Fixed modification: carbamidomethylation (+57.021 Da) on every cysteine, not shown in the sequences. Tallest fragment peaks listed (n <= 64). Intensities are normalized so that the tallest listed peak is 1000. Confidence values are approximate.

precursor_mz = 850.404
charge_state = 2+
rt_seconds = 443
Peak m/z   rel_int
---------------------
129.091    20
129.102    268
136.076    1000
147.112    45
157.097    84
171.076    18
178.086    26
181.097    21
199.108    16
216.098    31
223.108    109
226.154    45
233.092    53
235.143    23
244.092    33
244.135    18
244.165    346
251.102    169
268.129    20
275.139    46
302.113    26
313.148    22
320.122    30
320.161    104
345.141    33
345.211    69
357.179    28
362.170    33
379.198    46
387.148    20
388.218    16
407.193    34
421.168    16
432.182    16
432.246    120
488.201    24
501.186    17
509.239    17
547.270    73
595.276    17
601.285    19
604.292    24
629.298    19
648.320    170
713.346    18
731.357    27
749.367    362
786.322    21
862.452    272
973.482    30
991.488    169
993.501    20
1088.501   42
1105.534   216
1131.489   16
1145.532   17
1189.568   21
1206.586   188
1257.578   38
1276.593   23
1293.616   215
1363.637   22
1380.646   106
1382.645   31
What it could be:
1. GVYSSTNELTTDSTPK - 0.99
Elemental formula: C71H114N18O30
Calculated mass: 1698.7948 Da
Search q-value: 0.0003
Neutral mass: 1698.793 Da
Order not fixed by the main ion series: G1-V2
Peak annotations: 147.112 y1, 244.165 y2, 345.211 y3, 432.246 y4, 547.270 y5, 648.320 y6, 749.367 y7, 862.452 y8, 991.488 y9, 1105.534 y10, 1206.586 y11, 1293.616 y12, 1380.646 y13, 157.097 b2, 320.161 b3, 407.193 b4, 595.276 b6, 226.154 y2-H2O, 731.357 y7-H2O, 973.482 y9-H2O, 1088.501 y10-NH3, 1189.568 y11-NH3, 1276.593 y12-NH3, 1363.637 y13-NH3, 129.102 a2, 379.198 a4, 181.097 internal TP-H2O, 199.108 internal TP, 216.098 internal TN, 223.108 internal YS-CO, 233.092 internal YS-H2O, 244.092 internal NE, 251.102 internal YS, 345.141 internal TNE, 357.179 internal NEL, 136.076 Y immonium

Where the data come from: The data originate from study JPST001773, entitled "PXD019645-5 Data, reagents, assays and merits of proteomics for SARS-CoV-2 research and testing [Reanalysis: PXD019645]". Peptides were produced with trypsin as the protease. The measurements were made on Orbitrap Fusion Lumos.